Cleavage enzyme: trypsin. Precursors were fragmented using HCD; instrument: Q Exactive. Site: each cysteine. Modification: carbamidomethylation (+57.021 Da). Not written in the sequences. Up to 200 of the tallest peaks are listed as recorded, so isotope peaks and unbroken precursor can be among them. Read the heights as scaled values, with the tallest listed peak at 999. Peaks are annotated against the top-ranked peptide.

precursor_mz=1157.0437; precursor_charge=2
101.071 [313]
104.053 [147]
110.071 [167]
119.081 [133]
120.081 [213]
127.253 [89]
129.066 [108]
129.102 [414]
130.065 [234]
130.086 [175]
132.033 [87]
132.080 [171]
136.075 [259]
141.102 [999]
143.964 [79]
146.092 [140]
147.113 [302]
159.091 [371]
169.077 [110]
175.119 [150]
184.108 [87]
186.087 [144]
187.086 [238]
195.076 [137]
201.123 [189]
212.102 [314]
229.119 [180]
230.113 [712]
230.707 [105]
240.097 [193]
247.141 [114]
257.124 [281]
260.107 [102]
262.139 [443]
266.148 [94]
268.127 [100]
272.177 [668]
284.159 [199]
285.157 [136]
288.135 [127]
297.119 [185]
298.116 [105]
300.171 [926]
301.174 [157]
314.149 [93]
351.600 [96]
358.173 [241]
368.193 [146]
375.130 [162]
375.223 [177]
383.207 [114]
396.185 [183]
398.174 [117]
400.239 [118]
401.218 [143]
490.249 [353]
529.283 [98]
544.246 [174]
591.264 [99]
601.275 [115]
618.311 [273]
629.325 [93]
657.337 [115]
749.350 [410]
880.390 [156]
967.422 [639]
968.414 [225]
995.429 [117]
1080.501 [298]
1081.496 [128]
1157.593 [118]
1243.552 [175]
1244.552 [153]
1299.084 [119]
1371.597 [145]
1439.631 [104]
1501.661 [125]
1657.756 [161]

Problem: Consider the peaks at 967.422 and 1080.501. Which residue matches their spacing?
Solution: The distance between the peaks is 113.079, which fits the residue mass of leucine or isoleucine (L/I), 113.084.

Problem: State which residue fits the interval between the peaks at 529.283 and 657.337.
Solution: The residue mass of glutamine (Q) is 128.059, which matches the gap of 128.054.

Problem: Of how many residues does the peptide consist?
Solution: 19 residues in total.

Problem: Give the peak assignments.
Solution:
147.113 y1
262.139 y2
375.223 y3
490.249 y4
618.311 y5
749.350 y6
880.390 y7
967.422 y8
1080.501 y9
1243.552 y10
300.171 b2
401.218 b3
529.283 b4
657.337 b5
129.102 y1-H2O
130.086 y1-NH3
601.275 y5-NH3
383.207 b3-H2O
272.177 a2
186.087 internal-QG
201.123 internal-LS
212.102 internal-TQ-H2O
229.119 internal-VE
230.113 internal-TQ
257.124 internal-QQ
260.107 internal-MQ
285.157 internal-QGV
288.135 internal-WT
358.173 internal-TQQ
375.130 internal-MQD
101.071 imm Q
104.053 imm M
136.075 imm Y
159.091 imm W
301.174 b2 isotope
1081.496 y9 isotope
1244.552 y10 isotope

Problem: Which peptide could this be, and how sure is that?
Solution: {"IWTQQGVEQYLSMMQDLDK": "firm"}

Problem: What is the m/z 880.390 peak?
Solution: m/z: 880.390 | Ion: y7 | Description: the last 7 residues (MMQDLDK), charge 1+

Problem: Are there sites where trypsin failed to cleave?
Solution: No missed sites.

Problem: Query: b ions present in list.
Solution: b2, b3, b4 and b5.